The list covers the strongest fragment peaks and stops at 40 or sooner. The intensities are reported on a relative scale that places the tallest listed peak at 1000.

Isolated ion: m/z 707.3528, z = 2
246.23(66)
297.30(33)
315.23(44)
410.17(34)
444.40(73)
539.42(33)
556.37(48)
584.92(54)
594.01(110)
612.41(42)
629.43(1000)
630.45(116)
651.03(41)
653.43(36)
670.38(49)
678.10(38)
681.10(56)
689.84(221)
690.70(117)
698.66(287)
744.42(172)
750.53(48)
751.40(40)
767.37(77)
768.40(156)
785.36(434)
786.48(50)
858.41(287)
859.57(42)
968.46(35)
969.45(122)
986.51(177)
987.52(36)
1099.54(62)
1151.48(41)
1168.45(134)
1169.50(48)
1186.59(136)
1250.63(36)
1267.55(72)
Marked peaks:
- 246.23: y2
- 297.30: b3-H2O
- 315.23: b3
- 410.17: b4-H2O
- 539.42: b5-NH3
- 556.37: b5
- 594.01: y11 2+
- 612.41: y6-NH3
- 629.43: y6
- 630.45: y6 isotope
- 651.03: y12 2+
- 653.43: b6-NH3
- 670.38: b6
- 698.66: precursor-H2O 2+
- 744.42: y7
- 767.37: b7-H2O
- 768.40: b7-NH3
- 785.36: b7
- 786.48: b7 isotope
- 858.41: y8
- 859.57: y8 isotope
- 968.46: y9-H2O
- 969.45: y9-NH3
- 986.51: y9
- 987.52: y9 isotope
- 1099.54: y10
- 1151.48: b11-NH3
- 1168.45: b11
- 1186.59: y11
- 1250.63: b12-NH3
- 1267.55: b12
Interpretation: LNSLQNDPGNDVK (99%)
Molecular formula: C58H96N18O23
Monoisotopic mass: 1412.6896 Da
Mass error: +1.0 ppm
Explained intensity: 85%
Cleavages seen: 9 of 12
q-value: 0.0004
Order taken from the database: P8-D11

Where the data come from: Organism of origin: Magallana gigas. Experimental condition: material: gill mitochondria. The digesting enzyme was trypsin. The data were collected using CID fragmentation. Low-resolution MS/MS; allow 0.5 m/z on fragment masses.